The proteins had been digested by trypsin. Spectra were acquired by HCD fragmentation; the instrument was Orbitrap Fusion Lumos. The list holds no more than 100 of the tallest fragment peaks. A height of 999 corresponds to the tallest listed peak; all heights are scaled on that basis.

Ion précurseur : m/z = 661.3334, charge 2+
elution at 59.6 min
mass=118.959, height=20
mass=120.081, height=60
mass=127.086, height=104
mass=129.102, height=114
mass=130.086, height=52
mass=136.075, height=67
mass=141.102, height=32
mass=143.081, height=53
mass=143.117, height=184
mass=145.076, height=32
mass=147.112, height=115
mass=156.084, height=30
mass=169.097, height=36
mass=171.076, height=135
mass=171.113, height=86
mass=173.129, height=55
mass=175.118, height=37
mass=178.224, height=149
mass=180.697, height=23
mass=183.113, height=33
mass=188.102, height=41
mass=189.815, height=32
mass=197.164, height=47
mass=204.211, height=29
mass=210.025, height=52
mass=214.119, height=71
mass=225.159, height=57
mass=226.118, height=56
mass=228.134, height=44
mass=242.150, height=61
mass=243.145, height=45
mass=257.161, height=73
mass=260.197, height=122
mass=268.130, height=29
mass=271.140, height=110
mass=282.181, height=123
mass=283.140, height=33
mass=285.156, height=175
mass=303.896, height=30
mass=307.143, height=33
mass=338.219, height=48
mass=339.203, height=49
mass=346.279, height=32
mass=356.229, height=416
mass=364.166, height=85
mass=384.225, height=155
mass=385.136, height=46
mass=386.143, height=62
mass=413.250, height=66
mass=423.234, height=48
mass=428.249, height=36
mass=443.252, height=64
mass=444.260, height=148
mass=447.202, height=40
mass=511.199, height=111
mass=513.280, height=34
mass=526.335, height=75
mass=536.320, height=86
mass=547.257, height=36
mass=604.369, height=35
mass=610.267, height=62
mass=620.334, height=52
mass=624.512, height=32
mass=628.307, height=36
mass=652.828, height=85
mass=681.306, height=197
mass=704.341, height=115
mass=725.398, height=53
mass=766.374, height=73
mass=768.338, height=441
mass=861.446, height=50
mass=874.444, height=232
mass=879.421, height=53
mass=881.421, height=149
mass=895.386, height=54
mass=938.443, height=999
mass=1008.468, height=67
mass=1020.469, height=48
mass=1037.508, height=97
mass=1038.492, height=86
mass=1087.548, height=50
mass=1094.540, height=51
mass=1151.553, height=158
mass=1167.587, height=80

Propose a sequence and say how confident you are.
GLGGVGLSAVM[Oxidation]GC[Carbamidomethyl]K
Certainty: 99%

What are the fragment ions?
y1-H2O = 129.102 | y1-NH3 = 130.086 | a2 = 143.117 | y1 = 147.112 | b2 = 171.113 | internal GGV = 214.119 | b3 = 228.134 | a4 = 257.161 | internal GGVG = 271.140 | b4 = 285.156 | y2 = 307.143 | a5 = 356.229 | y3 = 364.166 | b5 = 384.225 | b6-H2O = 423.234 | y4-CH4SO = 447.202 | y4 = 511.199 | b7-H2O = 536.320 | y5 = 610.267 | y6 = 681.306 | y7-CH4SO = 704.341 | y7 = 768.338 | y9-CH4SO = 874.444 | y8 = 881.421 | y9 = 938.443 | y10 = 1037.508 | y12-CH4SO = 1087.548 | y11 = 1094.540 | y12 = 1151.553

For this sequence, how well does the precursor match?
Using the theoretical m/z of 661.3338, one obtains an error of -0.6 ppm.